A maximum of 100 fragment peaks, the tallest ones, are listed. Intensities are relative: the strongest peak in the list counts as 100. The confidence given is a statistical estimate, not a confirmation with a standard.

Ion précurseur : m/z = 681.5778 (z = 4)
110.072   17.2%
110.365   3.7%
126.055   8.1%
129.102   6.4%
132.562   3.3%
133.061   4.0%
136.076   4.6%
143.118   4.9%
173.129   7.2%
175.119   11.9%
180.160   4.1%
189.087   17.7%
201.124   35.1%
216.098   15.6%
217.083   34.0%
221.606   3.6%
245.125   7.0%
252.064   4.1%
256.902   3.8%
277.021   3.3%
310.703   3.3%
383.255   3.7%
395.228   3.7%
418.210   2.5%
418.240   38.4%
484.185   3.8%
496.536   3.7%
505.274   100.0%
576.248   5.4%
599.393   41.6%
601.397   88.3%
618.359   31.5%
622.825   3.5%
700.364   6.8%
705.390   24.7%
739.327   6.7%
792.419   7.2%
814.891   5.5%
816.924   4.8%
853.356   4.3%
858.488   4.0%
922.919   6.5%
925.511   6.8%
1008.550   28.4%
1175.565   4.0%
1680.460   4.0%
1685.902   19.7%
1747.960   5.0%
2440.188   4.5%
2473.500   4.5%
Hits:
  SQ(deam)VLDRPKT(ph)PPSIDNDSSSLSGVSR (confidence 0.90)
Molecular formula: C109H184N33O46P
Bond coverage: 10 of 24
Fragment matches:
173.13,internal SI-CO
175.12,y1
189.09,a2
201.12,internal SI
217.08,b2
245.13,y2-NH3
395.23,internal PPSI
418.24,y4
505.27,y5
618.36,y6
700.36,b6
705.39,y7
792.42,y8
922.92,b16²⁺
925.51,b8
1008.55,b9-H3PO4

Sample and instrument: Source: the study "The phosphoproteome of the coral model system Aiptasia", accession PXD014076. Sample origin: Exaiptasia diaphana. Sample details: material: whole anemones; extract: TiO2 phosphopeptide enrichment after high pH fractionation. The peptides come from proteins digested with trypsin. Multiply charged fragments may be listed at their singly charged m/z, since the data were charge-deconvoluted.